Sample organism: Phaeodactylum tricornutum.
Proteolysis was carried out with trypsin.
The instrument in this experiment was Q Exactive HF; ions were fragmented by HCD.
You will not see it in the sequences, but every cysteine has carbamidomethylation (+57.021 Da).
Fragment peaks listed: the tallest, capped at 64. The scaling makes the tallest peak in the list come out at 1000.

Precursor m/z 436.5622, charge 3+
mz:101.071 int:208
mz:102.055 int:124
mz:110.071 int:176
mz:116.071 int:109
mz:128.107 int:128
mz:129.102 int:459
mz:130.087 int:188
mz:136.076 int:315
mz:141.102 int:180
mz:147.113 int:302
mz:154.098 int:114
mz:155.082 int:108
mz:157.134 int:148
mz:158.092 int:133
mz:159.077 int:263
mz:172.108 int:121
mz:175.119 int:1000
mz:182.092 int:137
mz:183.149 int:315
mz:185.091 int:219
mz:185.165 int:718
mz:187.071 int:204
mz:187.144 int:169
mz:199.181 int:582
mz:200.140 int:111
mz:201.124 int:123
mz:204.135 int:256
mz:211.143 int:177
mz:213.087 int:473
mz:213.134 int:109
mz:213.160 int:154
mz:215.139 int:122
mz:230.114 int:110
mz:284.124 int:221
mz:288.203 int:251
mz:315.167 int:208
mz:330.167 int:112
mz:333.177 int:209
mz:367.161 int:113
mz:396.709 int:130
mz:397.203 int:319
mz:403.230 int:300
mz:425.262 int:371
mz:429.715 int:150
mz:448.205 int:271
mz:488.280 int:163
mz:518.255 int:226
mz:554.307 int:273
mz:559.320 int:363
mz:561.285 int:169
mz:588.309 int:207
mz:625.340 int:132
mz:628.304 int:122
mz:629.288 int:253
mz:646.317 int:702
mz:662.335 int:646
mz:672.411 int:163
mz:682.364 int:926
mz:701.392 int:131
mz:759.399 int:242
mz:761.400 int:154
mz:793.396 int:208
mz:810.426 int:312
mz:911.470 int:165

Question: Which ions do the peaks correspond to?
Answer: y1 = 175.119, y6 = 682.364, y3 = 425.262, a2 = 183.149, y7 = 810.426, y4 = 554.307, y2 = 288.203, internal PDA = 284.124, immonium Q = 101.071, y7-17 = 793.396, b2 = 211.143, immonium H = 110.071, y8 = 911.470, y1-17 = 158.092, y5 = 625.340, y7-18^2 = 396.709, immonium E = 102.055, y3^2 = 213.134

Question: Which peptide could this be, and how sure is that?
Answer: LPDATQGAEHLR, 0.99

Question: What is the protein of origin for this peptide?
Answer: Plant heme peroxidase family profile domain-containing protein (PTTT1_LOCUS8944, A0A8J9S1J7), residues 133 to 144.

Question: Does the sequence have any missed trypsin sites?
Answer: There are none.